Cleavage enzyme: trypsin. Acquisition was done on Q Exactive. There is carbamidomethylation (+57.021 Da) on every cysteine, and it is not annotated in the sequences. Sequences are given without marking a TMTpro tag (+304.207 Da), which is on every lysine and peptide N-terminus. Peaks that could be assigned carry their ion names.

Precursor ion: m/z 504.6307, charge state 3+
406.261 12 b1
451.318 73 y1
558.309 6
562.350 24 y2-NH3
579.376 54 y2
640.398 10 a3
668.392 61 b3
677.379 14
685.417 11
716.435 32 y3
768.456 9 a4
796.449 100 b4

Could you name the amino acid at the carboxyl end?
Lysine (K).

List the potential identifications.
- TVYQHQK (prob. 99%)

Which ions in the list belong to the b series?
b1, b3 and b4.

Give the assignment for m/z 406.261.
The identity of the m/z 406.261 peak is b1: the first residue (T), charge 1+.

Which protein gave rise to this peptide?
Alpha-S2-casein (CSN1S2, P02663, Bos taurus), residues 197 to 203.